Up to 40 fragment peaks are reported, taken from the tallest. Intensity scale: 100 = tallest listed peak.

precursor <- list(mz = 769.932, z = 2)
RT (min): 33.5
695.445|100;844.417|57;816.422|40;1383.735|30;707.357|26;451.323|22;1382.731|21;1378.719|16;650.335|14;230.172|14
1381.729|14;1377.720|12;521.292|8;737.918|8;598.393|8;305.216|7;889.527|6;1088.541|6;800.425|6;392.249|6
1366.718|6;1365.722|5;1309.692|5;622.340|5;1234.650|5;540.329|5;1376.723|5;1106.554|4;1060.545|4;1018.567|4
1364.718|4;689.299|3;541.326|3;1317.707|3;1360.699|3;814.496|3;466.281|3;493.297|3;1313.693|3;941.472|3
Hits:
#1 (+304.21)-SEEGHPFK(+304.21) | very strong, 99%
PTMs: a TMTpro tag on the N-terminus and a TMTpro tag on K8 | Elemental formula: C57[13C]14H109N13[15N]4O20 | Share of listed intensity explained: 64% | Cleavages seen: 7 of 7 | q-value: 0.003 | From protein: Reticulon-3 (Rtn3, Q9ES97) | Precursor neutral mass: 1537.849 Da | Residues the ladder does not order: none
Peaks accounted for: 305.216 [cleaved tag], 392.249 [b1], 451.323 [y1], 493.297 [a2], 521.292 [b2], 598.393 [y2], 622.340 [a3], 650.335 [b3], 695.445 [y3], 707.357 [b4], 814.496 [y4-H2O], 816.422 [a5], 844.417 [b5], 889.527 [y5], 941.472 [b6], 1018.567 [y6], 1060.545 [a7], 1088.541 [b7]

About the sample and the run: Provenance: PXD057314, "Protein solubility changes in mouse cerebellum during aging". The analysed material came from Mus musculus. The sample: run type: fraction series; material: cerebellum; fraction: 64. Proteolytic enzyme: trypsin. Spectra were acquired by HCD fragmentation; the instrument was Orbitrap Exploris 480.